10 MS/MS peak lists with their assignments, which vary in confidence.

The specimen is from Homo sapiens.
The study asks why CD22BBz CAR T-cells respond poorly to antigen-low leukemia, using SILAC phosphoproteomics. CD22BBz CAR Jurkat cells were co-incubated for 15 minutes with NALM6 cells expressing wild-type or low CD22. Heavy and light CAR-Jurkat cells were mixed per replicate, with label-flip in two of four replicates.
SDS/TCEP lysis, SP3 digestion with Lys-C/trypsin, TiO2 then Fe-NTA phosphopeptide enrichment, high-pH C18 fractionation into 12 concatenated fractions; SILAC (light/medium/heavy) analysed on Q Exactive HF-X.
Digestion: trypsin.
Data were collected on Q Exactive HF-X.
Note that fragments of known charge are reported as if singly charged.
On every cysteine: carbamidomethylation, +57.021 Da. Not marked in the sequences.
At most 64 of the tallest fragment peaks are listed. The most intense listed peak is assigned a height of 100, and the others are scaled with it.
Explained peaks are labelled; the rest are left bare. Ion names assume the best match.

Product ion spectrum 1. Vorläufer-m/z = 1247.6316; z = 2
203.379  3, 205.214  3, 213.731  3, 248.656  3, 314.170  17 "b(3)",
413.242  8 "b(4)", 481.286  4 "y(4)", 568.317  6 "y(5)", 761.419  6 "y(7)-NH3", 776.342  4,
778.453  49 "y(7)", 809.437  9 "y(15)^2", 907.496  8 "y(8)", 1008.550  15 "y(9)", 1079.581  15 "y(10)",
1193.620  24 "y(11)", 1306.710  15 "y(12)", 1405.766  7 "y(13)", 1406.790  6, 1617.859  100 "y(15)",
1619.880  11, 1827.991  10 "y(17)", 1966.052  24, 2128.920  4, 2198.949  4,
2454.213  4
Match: AIEVSS(+79.97)PLPDVLNATEPLSTAQR(+6.02) (confidence 0.75); or AIEVS(+79.97)SPLPDVLNATEPLSTAQR(+6.02) (confidence 0.25)
Positional isomers that this scan does not fully resolve.
Precursor neutral mass: 2493.249 Da

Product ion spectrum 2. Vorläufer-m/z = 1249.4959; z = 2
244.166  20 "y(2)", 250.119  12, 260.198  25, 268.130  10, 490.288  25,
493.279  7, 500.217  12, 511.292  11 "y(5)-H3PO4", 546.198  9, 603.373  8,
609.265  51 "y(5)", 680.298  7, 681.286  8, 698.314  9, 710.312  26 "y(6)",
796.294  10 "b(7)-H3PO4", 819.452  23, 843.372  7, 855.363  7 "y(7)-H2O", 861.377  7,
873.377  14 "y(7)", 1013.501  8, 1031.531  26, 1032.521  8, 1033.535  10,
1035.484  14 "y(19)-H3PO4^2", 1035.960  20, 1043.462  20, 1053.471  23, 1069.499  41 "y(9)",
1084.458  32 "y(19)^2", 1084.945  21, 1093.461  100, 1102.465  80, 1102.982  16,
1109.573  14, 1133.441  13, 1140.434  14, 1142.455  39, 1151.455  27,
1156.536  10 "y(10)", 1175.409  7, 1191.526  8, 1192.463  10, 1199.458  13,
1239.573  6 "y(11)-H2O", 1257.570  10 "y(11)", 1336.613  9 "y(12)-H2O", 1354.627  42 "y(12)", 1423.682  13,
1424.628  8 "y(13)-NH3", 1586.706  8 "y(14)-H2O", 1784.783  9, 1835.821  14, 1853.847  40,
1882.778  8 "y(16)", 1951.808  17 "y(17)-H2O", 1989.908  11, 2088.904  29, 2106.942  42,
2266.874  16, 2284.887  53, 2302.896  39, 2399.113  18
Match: YS(+79.97)PTSPT(+79.97)YSPTSPVYTPTS(+79.97)PK (confidence 0.30); or Y(+79.97)SPTSPTYS(+79.97)PTSPVYTPTS(+79.97)PK (confidence 0.30); or YSPTS(+79.97)PT(+79.97)YSPTSPVYTPTS(+79.97)PK (confidence 0.20); or YSPTSPT(+79.97)YS(+79.97)PTSPVYTPTS(+79.97)PK (confidence 0.05)
Positional isomers that this scan does not fully resolve.
Precursor neutral mass: 2496.977 Da

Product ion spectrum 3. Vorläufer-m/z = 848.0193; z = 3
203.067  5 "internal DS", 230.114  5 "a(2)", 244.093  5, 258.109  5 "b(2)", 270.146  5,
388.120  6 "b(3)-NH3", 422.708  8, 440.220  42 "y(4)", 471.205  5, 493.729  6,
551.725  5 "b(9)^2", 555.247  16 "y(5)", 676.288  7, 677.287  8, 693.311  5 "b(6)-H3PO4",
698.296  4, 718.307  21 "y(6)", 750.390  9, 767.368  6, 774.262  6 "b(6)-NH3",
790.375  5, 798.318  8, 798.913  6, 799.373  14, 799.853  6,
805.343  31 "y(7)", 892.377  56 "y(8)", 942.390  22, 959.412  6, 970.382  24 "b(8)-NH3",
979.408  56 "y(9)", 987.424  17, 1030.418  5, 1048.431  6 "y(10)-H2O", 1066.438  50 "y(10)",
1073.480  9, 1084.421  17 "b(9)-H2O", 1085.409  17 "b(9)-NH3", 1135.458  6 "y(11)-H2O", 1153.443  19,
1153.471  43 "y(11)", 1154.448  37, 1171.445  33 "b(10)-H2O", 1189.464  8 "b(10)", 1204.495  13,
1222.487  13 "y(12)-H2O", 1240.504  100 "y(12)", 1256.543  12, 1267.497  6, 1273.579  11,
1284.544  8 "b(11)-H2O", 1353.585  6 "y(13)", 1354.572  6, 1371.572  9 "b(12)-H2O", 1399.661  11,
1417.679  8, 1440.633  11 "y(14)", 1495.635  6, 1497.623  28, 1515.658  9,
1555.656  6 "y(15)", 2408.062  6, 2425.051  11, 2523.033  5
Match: QEM(+15.99)GR(+6.02)S(+79.97)PVDSLSSSSSSYDGSDR(+6.02) (confidence 0.99)
Modified residues: oxidation on M3, a heavy SILAC label on R5, phosphorylation on S6 and a heavy SILAC label on R23; Precursor mass error: -0.2 ppm; Bonds covered: 13 of 22; Precursor neutral mass: 2541.036 Da

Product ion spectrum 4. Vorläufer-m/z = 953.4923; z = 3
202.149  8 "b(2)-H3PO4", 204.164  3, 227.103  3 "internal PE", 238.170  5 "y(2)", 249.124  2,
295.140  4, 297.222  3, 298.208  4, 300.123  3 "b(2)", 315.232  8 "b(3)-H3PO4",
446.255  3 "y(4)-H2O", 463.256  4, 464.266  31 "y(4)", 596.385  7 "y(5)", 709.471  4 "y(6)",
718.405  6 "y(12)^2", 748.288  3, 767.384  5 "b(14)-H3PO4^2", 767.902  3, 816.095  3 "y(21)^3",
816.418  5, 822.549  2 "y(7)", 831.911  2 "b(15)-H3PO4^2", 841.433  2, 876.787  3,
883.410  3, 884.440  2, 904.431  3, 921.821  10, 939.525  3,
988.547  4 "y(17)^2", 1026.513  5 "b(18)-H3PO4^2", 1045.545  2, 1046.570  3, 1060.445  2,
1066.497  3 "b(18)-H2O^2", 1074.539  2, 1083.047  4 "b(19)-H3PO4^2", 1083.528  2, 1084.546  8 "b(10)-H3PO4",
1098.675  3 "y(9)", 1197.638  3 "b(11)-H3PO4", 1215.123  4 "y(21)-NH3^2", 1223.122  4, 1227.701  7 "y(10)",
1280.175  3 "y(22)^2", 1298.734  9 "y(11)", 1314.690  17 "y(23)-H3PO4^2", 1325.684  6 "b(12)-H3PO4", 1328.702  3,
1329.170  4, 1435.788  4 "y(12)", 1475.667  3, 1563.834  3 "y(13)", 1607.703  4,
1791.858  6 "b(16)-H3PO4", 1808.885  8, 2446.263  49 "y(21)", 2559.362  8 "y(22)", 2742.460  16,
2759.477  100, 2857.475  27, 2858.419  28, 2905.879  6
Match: K(+4.03)S(+79.97)LPEEDVAEIQHAEEFLIK(+4.03)PESK(+4.03) (confidence 0.99)
Modified residues: a SILAC label on K1, phosphorylation on S2, a SILAC label on K20 and a SILAC label on K24; Precursor mass error: +0.4 ppm; Bonds covered: 13 of 23; Precursor neutral mass: 2857.455 Da

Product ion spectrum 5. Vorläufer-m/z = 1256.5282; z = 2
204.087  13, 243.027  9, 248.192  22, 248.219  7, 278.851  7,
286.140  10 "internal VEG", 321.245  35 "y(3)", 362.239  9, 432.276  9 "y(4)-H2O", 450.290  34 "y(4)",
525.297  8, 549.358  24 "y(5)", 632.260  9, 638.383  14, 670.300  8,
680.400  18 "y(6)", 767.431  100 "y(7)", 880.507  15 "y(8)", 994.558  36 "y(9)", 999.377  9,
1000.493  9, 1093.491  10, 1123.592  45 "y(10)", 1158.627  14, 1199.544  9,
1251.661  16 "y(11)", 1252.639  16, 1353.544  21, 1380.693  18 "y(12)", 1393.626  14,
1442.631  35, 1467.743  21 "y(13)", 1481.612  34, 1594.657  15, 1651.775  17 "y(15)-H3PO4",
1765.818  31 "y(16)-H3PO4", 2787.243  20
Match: SSLSNCNS(+79.97)DSEQENISMVEGLK(+4.03) (confidence 0.65); or SSLS(+79.97)NCNSDSEQENISMVEGLK(+4.03) (confidence 0.15); or SS(+79.97)LSNCNSDSEQENISMVEGLK(+4.03) (confidence 0.15)
Positional isomers that this scan does not fully resolve.
Precursor neutral mass: 2511.042 Da

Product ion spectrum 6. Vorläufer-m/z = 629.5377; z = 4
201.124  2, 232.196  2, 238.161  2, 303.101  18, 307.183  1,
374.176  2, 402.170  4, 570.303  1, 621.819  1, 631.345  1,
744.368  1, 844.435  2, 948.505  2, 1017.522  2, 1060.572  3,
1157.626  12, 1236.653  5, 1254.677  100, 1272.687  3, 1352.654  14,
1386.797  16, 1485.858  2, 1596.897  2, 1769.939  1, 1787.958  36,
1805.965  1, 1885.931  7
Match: not identified
Precursor neutral mass: 2514.122 Da

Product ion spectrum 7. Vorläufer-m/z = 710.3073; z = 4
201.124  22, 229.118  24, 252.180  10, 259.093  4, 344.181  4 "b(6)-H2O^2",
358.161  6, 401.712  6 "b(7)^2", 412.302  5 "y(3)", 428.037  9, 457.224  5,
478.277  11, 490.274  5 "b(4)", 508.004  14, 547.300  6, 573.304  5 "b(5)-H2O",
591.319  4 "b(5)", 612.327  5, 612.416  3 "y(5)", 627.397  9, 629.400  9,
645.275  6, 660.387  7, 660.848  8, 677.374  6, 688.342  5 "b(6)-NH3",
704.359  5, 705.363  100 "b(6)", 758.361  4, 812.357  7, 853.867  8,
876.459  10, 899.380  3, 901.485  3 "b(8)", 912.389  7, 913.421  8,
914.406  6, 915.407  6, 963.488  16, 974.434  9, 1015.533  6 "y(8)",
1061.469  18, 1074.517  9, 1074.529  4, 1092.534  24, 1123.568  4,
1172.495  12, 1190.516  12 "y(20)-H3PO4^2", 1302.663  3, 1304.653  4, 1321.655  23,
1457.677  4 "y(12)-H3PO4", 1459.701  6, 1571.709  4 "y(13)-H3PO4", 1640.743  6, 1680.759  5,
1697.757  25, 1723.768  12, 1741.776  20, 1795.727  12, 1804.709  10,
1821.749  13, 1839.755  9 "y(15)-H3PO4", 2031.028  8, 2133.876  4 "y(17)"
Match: R(+6.02)PTETNPVTS(+79.97)NS(+79.97)DEECNETVK(+4.03)EK(+4.03) (confidence 0.50); or R(+6.02)PTETNPVT(+79.97)SNS(+79.97)DEECNETVK(+4.03)EK(+4.03) (confidence 0.35); or R(+6.02)PTETNPVT(+79.97)S(+79.97)NSDEECNETVK(+4.03)EK(+4.03) (confidence 0.15)
Positional isomers that this scan does not fully resolve.
Precursor neutral mass: 2837.200 Da

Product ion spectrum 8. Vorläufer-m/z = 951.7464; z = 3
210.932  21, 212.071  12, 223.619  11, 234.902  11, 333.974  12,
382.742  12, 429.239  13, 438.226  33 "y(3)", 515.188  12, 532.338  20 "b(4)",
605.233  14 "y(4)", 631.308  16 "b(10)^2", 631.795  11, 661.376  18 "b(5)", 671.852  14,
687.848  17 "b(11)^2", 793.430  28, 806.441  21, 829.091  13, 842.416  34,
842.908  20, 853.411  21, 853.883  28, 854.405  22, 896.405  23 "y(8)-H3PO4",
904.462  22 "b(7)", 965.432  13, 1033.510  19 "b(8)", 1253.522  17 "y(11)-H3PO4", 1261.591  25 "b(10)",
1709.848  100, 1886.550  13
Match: R(+6.02)QLQEDQENNLQDNQTSNSS(+79.97)PCR(+6.02) (confidence 0.65); or R(+6.02)QLQEDQENNLQDNQTSNS(+79.97)SPCR(+6.02) (confidence 0.10); or R(+6.02)QLQEDQENNLQDNQTS(+79.97)NSSPCR(+6.02) (confidence 0.10); or R(+6.02)QLQEDQENNLQDNQT(+79.97)SNSSPCR(+6.02) (confidence 0.05)
Positional isomers that this scan does not fully resolve.
Precursor neutral mass: 2852.217 Da

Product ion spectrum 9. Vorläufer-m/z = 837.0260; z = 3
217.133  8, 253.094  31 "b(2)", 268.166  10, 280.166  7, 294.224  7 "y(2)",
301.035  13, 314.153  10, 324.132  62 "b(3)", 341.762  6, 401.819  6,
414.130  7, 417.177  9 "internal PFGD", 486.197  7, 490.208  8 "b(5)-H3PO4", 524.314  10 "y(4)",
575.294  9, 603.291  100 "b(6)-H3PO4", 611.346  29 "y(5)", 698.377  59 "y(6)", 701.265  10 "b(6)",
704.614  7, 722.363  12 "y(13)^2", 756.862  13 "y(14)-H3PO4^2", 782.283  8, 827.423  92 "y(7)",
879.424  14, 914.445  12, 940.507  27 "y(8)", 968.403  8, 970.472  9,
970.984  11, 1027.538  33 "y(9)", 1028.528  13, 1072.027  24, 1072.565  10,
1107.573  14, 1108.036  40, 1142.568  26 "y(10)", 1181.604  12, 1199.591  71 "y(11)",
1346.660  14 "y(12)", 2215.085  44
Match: DHAPS(+79.97)IPTS(+79.97)PFGDSLESSTELR(+6.02) (confidence 0.90); or DHAPS(+79.97)IPT(+79.97)SPFGDSLESSTELR(+6.02) (confidence 0.05)
Positional isomers that this scan does not fully resolve.
Modified residues: phosphorylation on S5, phosphorylation on S9 and a heavy SILAC label on R22; Precursor mass error: +0.3 ppm; Bonds covered: 14 of 21; Precursor neutral mass: 2508.056 Da

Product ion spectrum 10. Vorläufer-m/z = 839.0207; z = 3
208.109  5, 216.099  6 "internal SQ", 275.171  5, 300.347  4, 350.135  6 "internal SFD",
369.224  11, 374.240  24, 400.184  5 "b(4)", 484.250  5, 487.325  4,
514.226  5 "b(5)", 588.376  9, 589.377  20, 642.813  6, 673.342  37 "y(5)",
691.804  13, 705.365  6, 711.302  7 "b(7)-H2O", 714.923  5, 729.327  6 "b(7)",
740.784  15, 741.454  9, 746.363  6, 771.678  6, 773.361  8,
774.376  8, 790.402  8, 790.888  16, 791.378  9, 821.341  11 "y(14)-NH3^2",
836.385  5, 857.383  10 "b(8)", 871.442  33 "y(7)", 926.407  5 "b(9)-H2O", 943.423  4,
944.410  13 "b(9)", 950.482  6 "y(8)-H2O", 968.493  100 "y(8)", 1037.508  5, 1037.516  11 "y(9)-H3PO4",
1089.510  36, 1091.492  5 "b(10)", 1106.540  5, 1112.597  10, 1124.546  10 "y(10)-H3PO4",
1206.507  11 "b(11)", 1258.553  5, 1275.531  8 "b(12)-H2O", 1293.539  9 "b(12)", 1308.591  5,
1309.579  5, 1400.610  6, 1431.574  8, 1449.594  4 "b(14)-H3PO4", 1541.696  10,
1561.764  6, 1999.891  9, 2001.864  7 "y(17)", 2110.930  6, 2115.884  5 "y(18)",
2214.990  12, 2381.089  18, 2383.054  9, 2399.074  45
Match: SPSQNSQQSFDSSS(+79.97)PPTPQCHK(+4.03) (confidence 0.95)
Modified residues: phosphorylation on S14 and a SILAC label on K22; Precursor mass error: -0.7 ppm; Bonds covered: 11 of 21; Precursor neutral mass: 2514.040 Da